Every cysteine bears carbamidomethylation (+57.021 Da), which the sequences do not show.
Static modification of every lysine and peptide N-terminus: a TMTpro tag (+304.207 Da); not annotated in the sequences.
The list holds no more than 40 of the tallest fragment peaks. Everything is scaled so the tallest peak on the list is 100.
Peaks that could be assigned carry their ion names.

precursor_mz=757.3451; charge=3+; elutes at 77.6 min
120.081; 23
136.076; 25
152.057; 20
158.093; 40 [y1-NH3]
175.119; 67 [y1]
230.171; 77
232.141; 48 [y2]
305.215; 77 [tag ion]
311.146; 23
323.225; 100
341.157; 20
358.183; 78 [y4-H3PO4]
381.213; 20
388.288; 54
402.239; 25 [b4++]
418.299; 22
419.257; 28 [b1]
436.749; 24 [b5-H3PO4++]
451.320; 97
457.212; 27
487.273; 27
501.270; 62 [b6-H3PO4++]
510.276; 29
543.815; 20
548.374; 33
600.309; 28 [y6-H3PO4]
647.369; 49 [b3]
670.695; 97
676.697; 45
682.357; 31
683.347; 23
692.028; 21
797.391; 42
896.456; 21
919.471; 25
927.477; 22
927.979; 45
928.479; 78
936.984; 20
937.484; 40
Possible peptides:
#1 NIDRS[+79.9663]EIVNM[+15.9949]LEGS[+79.9663]GR (very strong, 99%)
Chemical formula: C80[13C]7H151N25[15N]2O37P2S | Share of listed intensity explained: 32% | Backbone bonds with an ion: 5 of 15 | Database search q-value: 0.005 | From protein: Ankyrin-1 (Ank1, Q02357) | Position in protein: 1469-1484 | Precursor neutral mass: 2269.013 Da | Stretches of unproven order: I2-D3, S5-S14

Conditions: Derived from Mus musculus. Recorded for this sample: run type: fraction series; material: leukemia cells from xenograft; health: CRLF2-rearranged Ph-like B-cell acute lymphoblastic leukemia; treatment: ruxolitinib in vivo; extract: TiO2 phosphopeptide enrichment; mixed channels: ruxolitinib 0, 3, 7, 28, 56 days in two xenograft models; fraction: 17. Cleavage enzyme: trypsin. Precursors were fragmented using HCD; instrument: Q Exactive HF.